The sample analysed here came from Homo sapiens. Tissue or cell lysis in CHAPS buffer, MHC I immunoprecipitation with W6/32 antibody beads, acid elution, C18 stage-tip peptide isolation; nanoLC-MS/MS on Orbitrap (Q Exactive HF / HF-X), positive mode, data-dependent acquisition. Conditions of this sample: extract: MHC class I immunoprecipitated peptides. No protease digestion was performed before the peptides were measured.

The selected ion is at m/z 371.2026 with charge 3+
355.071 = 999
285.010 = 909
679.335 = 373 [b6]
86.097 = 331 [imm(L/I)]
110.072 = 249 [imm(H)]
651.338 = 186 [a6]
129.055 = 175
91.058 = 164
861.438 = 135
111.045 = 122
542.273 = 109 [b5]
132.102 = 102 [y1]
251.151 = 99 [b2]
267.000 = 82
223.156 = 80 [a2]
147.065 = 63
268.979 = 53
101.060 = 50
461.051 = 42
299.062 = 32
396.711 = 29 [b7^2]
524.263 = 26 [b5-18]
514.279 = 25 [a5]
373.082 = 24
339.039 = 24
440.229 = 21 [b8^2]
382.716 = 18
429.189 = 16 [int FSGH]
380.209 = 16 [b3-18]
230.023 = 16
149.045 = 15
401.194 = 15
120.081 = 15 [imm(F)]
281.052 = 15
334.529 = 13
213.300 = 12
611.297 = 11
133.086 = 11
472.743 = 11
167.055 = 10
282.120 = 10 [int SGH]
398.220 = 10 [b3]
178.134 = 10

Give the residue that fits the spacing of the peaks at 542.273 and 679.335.
Between the peaks lies a gap of 137.062, matching histidine (H), for which the residue mass is 137.059.

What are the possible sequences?
HLFSGHLSTL
Match confidence: 0.99

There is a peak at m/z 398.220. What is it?
The signal at m/z 398.220 corresponds to b3, namely the first 3 residues (HLF), charge 1+.